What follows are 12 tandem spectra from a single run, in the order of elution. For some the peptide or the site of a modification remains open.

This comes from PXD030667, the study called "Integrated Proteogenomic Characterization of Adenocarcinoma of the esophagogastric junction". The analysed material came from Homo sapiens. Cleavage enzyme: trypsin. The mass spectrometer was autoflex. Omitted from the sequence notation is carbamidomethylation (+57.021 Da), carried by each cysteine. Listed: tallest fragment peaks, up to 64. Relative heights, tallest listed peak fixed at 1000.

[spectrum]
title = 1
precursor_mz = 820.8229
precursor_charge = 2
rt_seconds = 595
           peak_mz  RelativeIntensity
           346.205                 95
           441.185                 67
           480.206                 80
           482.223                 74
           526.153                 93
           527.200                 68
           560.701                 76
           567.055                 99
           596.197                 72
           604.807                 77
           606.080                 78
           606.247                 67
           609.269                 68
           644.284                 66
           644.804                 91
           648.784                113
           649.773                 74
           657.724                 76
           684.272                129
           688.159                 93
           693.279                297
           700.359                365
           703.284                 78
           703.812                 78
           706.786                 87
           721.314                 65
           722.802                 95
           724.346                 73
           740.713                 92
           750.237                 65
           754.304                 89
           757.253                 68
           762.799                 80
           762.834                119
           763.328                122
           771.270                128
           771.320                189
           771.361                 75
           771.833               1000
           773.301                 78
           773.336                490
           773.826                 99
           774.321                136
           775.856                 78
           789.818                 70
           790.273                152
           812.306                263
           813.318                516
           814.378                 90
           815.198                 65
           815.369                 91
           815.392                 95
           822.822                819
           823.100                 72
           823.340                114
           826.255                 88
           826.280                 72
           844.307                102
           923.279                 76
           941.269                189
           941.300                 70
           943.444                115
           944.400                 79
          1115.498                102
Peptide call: TQES[+79.9663]GDQDPQEAQK (prob. 0.65); else T[+79.9663]QESGDQDPQEAQK (prob. 0.25)
Annotated peaks for the leading candidate:
346.205 y3+
526.153 b4+
700.359 y6+
721.314 y13-H3PO4++
771.833 precursor-H3PO4++
812.306 precursor-NH3++
815.392 y7+
826.255 b7+
923.279 b8-H2O+
941.300 b8+
943.444 y8+
1115.498 y10+

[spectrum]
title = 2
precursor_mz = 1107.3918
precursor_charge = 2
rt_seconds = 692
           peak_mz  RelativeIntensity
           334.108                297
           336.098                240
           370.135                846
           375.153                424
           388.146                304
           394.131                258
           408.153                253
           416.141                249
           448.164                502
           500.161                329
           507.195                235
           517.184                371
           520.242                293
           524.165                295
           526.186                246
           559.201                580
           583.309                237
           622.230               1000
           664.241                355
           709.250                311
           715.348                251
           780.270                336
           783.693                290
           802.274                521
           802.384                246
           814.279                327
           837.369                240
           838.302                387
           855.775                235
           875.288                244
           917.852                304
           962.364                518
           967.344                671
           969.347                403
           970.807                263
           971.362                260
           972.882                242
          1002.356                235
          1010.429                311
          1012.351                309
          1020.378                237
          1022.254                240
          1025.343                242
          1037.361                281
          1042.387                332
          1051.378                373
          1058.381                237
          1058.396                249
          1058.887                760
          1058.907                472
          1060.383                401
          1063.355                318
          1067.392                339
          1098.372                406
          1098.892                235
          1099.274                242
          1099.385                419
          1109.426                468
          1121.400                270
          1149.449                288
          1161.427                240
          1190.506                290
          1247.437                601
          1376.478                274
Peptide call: SSSGSTDSEESTDS[+79.9663]EEEDGAK (prob. 0.80); else SSSGSTDSEEST[+79.9663]DSEEEDGAK (prob. 0.05)
Annotated peaks for the leading candidate:
388.146 b5-H2O+
507.195 b6+
622.230 b7+
709.250 b8+
838.302 b9+
967.344 b10+
971.362 y19-H3PO4++
1020.378 y19++
1058.396 precursor-H3PO4++
1058.907 precursor-H3PO4++ isotope
1098.372 precursor-H2O++
1098.892 precursor-NH3++
1099.385 precursor-NH3++ isotope
1149.449 y11-H3PO4+
1247.437 y11+
1376.478 y12+

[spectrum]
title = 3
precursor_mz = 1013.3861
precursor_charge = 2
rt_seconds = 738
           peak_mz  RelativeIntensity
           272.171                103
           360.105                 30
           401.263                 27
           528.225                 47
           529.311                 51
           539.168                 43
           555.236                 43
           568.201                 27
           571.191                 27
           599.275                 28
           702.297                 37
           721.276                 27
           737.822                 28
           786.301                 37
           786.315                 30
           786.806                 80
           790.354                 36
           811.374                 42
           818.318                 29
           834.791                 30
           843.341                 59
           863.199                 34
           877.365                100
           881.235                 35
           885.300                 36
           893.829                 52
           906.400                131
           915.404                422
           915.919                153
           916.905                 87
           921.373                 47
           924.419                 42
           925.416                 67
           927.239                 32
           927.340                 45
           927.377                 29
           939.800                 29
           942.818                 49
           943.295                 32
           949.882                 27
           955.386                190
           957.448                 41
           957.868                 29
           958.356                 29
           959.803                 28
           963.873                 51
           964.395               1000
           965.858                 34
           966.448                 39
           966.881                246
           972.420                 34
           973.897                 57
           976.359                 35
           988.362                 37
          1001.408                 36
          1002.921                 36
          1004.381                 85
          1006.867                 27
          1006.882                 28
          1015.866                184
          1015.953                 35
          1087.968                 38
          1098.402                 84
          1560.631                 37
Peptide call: SSS[+79.9663]ISEEKGDS[+79.9663]DDEKPR (prob. 0.45); else S[+79.9663]SSISEEKGDS[+79.9663]DDEKPR (prob. 0.35); else SS[+79.9663]SISEEKGDS[+79.9663]DDEKPR (prob. 0.05)
Annotated peaks for the leading candidate:
272.171 y2+
360.105 int. DDE
529.311 y4+
702.297 b7-H3PO4+
786.315 y13++
877.365 y15-H3PO4++
964.395 precursor-H3PO4++
1004.381 precursor-H2O++
1098.402 y9+

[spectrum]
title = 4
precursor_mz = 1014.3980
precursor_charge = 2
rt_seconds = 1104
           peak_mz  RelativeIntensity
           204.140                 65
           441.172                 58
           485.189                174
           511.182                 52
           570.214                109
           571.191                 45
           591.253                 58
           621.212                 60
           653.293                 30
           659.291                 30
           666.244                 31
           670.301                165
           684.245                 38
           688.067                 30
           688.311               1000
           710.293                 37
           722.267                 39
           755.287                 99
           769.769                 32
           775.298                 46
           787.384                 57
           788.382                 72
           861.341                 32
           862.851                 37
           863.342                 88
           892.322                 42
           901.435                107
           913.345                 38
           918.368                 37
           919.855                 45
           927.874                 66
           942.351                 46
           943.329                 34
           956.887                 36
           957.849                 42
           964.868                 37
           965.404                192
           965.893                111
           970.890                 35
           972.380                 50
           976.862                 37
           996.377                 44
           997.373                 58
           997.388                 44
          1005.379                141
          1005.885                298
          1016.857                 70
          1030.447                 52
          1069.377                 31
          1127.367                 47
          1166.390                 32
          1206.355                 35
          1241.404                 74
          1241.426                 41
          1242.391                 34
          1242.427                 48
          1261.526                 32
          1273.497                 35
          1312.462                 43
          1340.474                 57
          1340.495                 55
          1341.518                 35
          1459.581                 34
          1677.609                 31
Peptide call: SSEHENAY[+79.9663]ENVPEEEGK (prob. 0.99)
Elemental formula: C80H119N22O38P
Annotated peaks:
441.172 b4+
485.189 int. PEEE
570.214 b5+
591.253 y5+
621.212 b10++
666.244 b6-H2O+
670.301 y6-H2O+
684.245 b6+
688.311 y6+
755.287 b7+
787.384 y7+
862.851 y14++
901.435 y8+
918.368 y15-H2O++
965.404 precursor-H3PO4++
970.890 y16++
1005.379 precursor-H2O++
1005.885 precursor-NH3++
1127.367 b9+
1241.404 b10+
1273.497 y10+
1340.474 b11+
1677.609 b14-H2O+

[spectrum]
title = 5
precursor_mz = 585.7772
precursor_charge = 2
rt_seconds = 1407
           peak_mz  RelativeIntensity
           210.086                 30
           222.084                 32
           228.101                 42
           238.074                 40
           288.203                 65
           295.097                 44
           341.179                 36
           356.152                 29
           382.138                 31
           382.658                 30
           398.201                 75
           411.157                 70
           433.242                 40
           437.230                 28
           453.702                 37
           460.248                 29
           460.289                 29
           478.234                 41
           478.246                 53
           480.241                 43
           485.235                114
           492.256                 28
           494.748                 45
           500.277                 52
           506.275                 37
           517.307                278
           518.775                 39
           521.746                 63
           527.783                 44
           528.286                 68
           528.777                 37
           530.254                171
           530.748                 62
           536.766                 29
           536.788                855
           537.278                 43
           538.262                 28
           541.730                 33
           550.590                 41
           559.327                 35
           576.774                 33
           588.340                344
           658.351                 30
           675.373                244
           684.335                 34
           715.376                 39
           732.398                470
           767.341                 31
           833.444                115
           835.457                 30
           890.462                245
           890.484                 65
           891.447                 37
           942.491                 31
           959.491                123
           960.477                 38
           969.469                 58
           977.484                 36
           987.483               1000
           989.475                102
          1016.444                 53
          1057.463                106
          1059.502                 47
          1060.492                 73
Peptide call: LS[+79.9663]GTGSAGATIR (prob. 0.99)
Elemental formula: C44H80N15O20P
Annotated peaks:
288.203 y2+
341.179 b4-H3PO4+
398.201 b5-H3PO4+
437.230 y10-NH3++
460.289 y4+
480.241 y11-H3PO4++
485.235 b6-H3PO4+
500.277 y5-NH3+
517.307 y5+
536.788 precursor-H3PO4++
576.774 precursor-H2O++
588.340 y6+
658.351 y7-NH3+
675.373 y7+
684.335 b9-H3PO4+
715.376 y8-NH3+
732.398 y8+
833.444 y9+
890.462 y10+
959.491 y11-H3PO4+
1057.463 y11+

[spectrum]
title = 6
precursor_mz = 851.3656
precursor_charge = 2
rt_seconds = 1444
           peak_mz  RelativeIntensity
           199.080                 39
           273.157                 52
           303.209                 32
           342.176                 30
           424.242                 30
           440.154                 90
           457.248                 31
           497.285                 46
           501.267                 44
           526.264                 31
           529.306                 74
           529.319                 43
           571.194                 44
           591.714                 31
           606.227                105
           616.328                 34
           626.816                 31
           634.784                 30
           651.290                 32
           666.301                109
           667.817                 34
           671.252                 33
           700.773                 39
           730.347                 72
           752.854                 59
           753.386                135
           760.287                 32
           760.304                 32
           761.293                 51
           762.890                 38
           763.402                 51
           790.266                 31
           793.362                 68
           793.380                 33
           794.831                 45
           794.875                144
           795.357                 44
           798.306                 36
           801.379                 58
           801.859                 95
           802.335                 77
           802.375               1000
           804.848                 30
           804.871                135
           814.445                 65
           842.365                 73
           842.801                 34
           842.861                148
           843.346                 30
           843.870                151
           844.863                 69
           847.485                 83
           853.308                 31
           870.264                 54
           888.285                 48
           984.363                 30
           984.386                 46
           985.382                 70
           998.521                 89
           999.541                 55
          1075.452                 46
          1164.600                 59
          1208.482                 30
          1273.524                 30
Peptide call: SGKS[+79.9663]PS[+79.9663]PSPTSPGSLR (prob. 0.85)
Elemental formula: C64H110N20O30P2
Annotated peaks:
273.157 b3+
342.176 b4-H3PO4+
440.154 b4+
529.306 y5+
606.227 b6-H3PO4+
666.301 y13-H3PO4++
730.347 y14-H3PO4++
802.375 precursor-H3PO4++
814.445 y8+
842.365 precursor-H2O++
842.861 precursor-NH3++
870.264 b8-H2O+
888.285 b8+
998.521 y10+
1075.452 b11-H3PO4+
1164.600 y12-H3PO4+

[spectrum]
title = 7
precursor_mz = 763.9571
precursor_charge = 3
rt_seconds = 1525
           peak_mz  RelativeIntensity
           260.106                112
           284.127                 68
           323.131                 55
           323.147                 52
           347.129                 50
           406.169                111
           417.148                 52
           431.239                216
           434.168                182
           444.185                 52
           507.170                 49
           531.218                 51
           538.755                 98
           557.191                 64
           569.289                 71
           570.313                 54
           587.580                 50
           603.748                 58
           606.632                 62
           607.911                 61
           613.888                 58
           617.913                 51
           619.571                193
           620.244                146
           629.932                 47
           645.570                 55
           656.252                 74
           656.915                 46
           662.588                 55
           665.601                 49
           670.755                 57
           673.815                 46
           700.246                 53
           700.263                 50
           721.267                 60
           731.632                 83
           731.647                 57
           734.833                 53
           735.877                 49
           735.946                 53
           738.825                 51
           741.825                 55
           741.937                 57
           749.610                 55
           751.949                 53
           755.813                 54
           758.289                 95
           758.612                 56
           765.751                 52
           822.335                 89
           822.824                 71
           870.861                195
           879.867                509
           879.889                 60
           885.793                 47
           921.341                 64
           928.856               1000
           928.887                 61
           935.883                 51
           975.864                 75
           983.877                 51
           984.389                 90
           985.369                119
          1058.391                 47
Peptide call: SSMQPDNSSDS[+79.9663]DYDLHGAQR (prob. 0.40); else SSMQPDNSS[+79.9663]DSDYDLHGAQR (prob. 0.30); else SSMQPDNS[+79.9663]SDSDYDLHGAQR (prob. 0.20)
Annotated peaks for the leading candidate:
417.148 b4-NH3+
431.239 y4+
434.168 b4+
531.218 b5+
758.289 precursor-NH3+++
822.824 y14++
879.867 y16-H3PO4++
928.856 y16++
983.877 y17-H2O++
984.389 y17-NH3++
1058.391 b19++

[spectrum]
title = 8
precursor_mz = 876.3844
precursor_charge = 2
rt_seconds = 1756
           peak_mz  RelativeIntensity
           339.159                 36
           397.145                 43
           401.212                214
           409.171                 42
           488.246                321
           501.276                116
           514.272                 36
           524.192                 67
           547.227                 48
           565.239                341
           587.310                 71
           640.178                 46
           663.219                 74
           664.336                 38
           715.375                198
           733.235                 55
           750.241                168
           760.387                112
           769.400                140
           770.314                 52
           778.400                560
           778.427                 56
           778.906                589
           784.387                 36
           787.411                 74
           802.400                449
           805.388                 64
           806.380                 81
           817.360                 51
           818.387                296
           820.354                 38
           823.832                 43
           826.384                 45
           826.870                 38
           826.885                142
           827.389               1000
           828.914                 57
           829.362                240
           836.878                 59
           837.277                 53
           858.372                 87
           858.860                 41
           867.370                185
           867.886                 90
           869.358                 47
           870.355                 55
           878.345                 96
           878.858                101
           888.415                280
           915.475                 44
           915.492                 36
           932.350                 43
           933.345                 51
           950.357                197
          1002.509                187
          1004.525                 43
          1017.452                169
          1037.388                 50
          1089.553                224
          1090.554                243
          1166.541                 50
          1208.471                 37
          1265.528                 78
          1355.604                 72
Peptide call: KTS[+79.9663]S[+79.9663]VSSISQVSPER (prob. 0.70); else KT[+79.9663]SS[+79.9663]VSSISQVSPER (prob. 0.25); else KT[+79.9663]S[+79.9663]SVSSISQVSPER (prob. 0.05)
Annotated peaks for the leading candidate:
397.145 b3+
401.212 y3+
488.246 y4+
565.239 b5-H3PO4+
587.310 y5+
663.219 b5+
715.375 y6+
733.235 b6-NH3+
750.241 b6+
784.387 y7-H2O+
802.400 y7+
827.389 precursor-H3PO4++
837.277 b7+
867.370 precursor-H2O++
867.886 precursor-NH3++
915.492 y8+
932.350 b8-H2O+
933.345 b8-NH3+
950.357 b8+
1002.509 y9+
1037.388 b9+
1089.553 y10+
1090.554 y10+ isotope
1166.541 b11-H3PO4+
1355.604 y12+

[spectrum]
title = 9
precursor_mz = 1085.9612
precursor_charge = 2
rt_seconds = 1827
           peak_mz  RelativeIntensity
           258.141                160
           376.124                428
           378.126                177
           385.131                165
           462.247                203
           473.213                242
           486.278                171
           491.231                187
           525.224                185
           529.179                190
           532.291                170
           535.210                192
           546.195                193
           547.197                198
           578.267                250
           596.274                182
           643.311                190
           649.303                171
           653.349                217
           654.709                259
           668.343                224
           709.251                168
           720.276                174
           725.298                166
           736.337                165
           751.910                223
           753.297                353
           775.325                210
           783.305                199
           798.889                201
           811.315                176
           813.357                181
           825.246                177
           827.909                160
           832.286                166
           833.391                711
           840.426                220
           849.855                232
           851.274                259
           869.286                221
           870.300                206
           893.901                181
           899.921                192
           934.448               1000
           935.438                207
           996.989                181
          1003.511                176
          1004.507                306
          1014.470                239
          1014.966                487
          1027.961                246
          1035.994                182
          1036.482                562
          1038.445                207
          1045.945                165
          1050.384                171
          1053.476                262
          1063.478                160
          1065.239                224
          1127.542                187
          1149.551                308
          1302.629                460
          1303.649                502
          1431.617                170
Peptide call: SQCTS[+79.9663]PQPGTITPSASGCVR (prob. 0.95)
Elemental formula: C83H140N27O35PS2
Annotated peaks:
376.124 b3+
491.231 y4+
546.195 b5-H3PO4+
578.267 y5+
643.311 y13-NH3++
649.303 y6+
736.337 y7+
798.889 y16-H3PO4++
833.391 y8+
851.274 b7-H2O+
869.286 b7+
934.448 y9+
1302.629 y13+

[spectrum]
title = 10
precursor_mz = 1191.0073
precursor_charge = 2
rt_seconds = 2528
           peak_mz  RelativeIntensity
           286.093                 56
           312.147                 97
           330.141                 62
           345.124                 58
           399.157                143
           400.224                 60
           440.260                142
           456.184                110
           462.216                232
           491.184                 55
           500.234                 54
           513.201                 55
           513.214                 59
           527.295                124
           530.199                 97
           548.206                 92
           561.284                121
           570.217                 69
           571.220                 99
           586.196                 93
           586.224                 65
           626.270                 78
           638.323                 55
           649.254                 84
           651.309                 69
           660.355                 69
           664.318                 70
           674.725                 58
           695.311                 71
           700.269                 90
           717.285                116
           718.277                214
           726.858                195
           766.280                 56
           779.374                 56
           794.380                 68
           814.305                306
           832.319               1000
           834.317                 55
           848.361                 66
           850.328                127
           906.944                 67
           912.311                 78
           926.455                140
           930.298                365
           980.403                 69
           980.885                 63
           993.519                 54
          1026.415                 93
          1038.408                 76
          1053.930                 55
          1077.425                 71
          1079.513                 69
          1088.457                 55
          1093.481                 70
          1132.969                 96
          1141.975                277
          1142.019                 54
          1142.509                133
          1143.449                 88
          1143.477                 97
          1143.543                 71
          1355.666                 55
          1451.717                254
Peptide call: GGS[+79.9663]TGGGGGFDPPPAYHEVVDAEK (prob. 0.60); else GGST[+79.9663]GGGGGFDPPPAYHEVVDAEK (prob. 0.30)
Annotated peaks for the leading candidate:
399.157 b6-H3PO4+
456.184 b7-H3PO4+
462.216 y4+
513.201 b8-H3PO4+
561.284 y5+
660.355 y6+
695.311 int. PPAYHE
717.285 b10-H3PO4+
832.319 b11-H3PO4+
926.455 y8+
930.298 b11+
1026.415 b13-H3PO4+
1142.019 precursor-H3PO4++
1451.717 y13+

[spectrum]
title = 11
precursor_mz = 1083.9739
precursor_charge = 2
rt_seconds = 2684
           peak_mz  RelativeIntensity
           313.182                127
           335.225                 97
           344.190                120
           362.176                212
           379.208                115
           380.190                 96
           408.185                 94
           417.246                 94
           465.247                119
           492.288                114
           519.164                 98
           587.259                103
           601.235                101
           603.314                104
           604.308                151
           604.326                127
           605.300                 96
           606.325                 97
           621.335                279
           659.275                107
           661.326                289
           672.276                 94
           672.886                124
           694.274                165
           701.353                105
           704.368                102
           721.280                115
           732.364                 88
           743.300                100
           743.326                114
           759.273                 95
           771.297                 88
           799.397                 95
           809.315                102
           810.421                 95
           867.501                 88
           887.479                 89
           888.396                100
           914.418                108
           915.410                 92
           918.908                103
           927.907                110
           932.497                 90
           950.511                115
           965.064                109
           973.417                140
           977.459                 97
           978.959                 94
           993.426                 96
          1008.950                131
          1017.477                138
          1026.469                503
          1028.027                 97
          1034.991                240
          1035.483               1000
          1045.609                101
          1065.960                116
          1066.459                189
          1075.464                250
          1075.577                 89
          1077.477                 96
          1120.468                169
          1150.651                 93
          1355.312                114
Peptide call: QLHLEGASLELS[+79.9663]DDDTESK (prob. 0.70); else QLHLEGAS[+79.9663]LELSDDDTESK (prob. 0.10)
Annotated peaks for the leading candidate:
362.176 b3-NH3+
379.208 b3+
380.190 int. HLE
492.288 b4+
603.314 b5-H2O+
604.308 b5-NH3+
621.335 b5+
661.326 b6-NH3+
732.364 b7-NH3+
809.315 y7+
914.418 y17-H3PO4++
932.497 b9-NH3+
1034.991 precursor-H3PO4++
1075.464 precursor-NH3++
1120.468 y10-H3PO4+

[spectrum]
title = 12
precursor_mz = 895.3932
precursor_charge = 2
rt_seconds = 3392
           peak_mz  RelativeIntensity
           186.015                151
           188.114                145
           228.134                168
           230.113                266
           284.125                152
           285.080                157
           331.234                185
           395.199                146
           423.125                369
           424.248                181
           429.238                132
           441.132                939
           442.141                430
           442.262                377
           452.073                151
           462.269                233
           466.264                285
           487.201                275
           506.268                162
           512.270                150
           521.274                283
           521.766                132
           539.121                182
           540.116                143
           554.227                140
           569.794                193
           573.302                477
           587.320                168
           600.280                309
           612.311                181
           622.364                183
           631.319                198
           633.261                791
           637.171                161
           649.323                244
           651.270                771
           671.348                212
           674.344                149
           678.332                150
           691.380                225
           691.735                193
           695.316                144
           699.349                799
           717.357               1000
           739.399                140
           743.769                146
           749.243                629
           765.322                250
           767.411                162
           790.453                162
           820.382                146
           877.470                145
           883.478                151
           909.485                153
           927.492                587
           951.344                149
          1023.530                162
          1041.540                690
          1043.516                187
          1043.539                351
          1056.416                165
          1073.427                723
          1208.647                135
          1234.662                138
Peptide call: VLTQMGSPLNPIS[+79.9663]S[+79.9663]VS (prob. 0.55); else VLTQMGSPLNPISS[+79.9663]VS[+79.9663] (prob. 0.20); else VLTQMGSPLNPIS[+79.9663]SVS[+79.9663] (prob. 0.15)
Annotated peaks for the leading candidate:
228.134 int. LN
230.113 int. TQ
424.248 b4-H2O+
441.132 y4-H3PO4+
442.262 b4+
539.121 y4+
554.227 y5-H3PO4+
573.302 b5+
612.311 b6-H2O+
651.270 y6-H3PO4+
699.349 b7-H2O+
717.357 b7+
749.243 y6+
765.322 y7-H3PO4+
909.485 b9-H2O+
927.492 b9+
1023.530 b10-H2O+
1041.540 b10+
1056.416 y9-NH3+
1073.427 y9+
1234.662 b12-NH3+